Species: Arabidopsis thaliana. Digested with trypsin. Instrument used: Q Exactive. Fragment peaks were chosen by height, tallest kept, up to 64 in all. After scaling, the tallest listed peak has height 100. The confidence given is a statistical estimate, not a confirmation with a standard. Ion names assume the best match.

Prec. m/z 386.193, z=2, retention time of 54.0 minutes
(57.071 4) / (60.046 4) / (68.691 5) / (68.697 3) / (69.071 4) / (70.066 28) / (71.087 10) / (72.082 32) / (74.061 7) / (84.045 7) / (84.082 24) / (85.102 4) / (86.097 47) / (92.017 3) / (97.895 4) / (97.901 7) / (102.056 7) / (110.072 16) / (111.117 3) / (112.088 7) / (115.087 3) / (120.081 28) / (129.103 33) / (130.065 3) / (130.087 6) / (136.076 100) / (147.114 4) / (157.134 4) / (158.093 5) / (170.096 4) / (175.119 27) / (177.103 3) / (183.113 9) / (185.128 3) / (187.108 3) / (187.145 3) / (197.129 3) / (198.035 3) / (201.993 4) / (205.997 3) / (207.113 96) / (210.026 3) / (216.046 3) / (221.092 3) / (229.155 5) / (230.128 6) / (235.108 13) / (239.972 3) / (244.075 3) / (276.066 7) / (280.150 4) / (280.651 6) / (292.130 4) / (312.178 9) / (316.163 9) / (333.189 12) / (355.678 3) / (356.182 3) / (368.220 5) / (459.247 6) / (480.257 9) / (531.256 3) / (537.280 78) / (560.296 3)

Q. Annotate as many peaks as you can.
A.
175.12: y1
333.19: y3
480.26: y4
537.28: y5
235.11: b2
292.13: b3
158.09: y1-NH3
316.16: y3-NH3
207.11: a2
221.09: int YG
74.06: imm(T)
112.09: imm(R-NH3)
120.08: imm(F)
136.08: imm(Y)

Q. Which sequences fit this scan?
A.
#1 AYGFGTR (fairly confident)

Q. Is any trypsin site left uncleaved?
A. Missed sites: 0.

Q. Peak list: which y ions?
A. y1, y3, y4 and y5.

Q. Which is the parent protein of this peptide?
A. Mediator of RNA polymerase II transcription subunit 8 (MED8, Q4V3C1), residues 166 to 172 (shared; other genes: 3).

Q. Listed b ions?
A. b2 and b3.